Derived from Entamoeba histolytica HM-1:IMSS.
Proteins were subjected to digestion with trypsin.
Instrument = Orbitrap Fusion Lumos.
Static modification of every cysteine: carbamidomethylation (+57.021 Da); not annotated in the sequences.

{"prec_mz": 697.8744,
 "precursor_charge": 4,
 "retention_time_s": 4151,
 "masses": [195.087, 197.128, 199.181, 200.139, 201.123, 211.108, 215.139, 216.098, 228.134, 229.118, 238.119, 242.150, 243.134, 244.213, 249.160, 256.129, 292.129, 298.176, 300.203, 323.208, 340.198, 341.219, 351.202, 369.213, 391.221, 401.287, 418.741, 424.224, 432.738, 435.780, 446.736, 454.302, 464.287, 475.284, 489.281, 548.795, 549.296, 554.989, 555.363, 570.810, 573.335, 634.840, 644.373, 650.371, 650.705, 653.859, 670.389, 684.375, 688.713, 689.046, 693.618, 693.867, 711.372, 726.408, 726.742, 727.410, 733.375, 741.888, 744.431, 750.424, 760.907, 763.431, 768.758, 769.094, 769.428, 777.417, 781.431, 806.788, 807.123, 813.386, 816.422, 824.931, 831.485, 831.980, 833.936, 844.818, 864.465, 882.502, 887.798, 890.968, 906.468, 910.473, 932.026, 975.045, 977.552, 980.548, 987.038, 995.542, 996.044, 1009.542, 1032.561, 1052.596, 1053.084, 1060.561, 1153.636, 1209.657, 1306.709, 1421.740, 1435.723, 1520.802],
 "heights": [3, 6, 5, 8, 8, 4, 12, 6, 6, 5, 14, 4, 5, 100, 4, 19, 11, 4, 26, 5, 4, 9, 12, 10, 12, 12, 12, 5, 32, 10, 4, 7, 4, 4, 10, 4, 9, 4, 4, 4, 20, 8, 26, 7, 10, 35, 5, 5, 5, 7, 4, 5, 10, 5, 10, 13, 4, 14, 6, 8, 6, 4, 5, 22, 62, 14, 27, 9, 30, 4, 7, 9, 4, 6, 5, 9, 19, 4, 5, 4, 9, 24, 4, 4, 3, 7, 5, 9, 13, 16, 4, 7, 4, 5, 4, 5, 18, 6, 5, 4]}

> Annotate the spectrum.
[(401.29, "y3"), (573.34, "y5"), (644.37, "y6"), (781.43, "y7"), (391.22, "y7 2+"), (910.47, "y8"), (1009.54, "y9"), (1209.66, "y11"), (1306.71, "y12"), (653.86, "y12 2+"), (1421.74, "y13"), (711.37, "y13 2+"), (1520.80, "y14"), (760.91, "y14 2+"), (824.93, "y15 2+"), (906.47, "y16 2+"), (200.14, "b2"), (670.39, "b7"), (727.41, "b8"), (864.47, "b9"), (432.74, "b9 2+"), (977.55, "b10"), (489.28, "b10 2+"), (570.81, "b11 2+"), (634.84, "b12 2+"), (684.38, "b13 2+"), (741.89, "b14 2+"), (833.94, "b16 2+"), (446.74, "y8-H2O 2+"), (816.42, "y15-NH3 2+"), (424.22, "b9-NH3 2+"), (733.38, "b14-NH3 2+"), (693.62, "p-NH3 4+"), (242.15, "internal-AIG"), (298.18, "internal-PSL"), (693.87, "p-NH3 4+ isotope")]

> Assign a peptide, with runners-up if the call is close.
KATANAIGHIYQVDPSLVEHAGDILR - 99%

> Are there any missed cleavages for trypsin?
It contains 1, located after K1.

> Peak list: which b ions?
b2, b7, b8, b9, b10, b11, b12, b13, b14 and b16.

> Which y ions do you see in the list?
y3, y5, y6, y7, y8, y9, y11, y12, y13, y14, y15 and y16.

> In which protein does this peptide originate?
Coatomer subunit beta (EHI_088220, A0A8U0WPB4), residues 147 to 172.